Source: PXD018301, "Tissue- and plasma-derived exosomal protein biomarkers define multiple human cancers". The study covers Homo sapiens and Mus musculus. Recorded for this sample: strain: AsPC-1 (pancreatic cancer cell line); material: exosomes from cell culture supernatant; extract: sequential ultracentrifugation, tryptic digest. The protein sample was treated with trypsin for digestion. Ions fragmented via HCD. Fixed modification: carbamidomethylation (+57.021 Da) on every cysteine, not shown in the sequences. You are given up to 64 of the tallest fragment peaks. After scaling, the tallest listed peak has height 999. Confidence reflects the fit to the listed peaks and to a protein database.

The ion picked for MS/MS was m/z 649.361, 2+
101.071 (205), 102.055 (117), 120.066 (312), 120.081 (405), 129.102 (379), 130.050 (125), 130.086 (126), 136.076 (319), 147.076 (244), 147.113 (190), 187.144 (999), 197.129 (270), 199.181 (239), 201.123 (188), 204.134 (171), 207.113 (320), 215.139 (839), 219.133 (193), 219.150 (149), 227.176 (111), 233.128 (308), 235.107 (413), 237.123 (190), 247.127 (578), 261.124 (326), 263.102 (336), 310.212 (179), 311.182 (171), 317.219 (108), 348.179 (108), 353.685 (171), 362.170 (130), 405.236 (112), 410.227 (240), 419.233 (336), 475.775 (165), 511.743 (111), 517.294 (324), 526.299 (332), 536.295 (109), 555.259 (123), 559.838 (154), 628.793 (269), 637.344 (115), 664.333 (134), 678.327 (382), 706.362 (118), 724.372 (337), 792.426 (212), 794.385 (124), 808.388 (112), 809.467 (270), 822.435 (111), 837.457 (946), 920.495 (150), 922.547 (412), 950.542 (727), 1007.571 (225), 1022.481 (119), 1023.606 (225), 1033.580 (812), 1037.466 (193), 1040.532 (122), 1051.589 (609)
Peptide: GPRPQTSLLTLD (confidence 0.99)
Modified residues: none | Molecular formula: C56H96N16O19 | Bonds covered: 7 of 11 | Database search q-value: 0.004 | Peptide ends: one end was not made by the enzyme
Interpreted peaks:
247.13,y2
348.18,y3
311.18,b3
536.30,b5
637.34,b6
724.37,b7
837.46,b8
419.23,b8++
950.54,b9
475.78,b9++
1051.59,b10
526.30,b10++
706.36,b7-H2O
353.69,b7-H2O++
410.23,b8-H2O++
1033.58,b10-H2O
517.29,b10-H2O++
809.47,a8
922.55,a9
101.07,immonium Q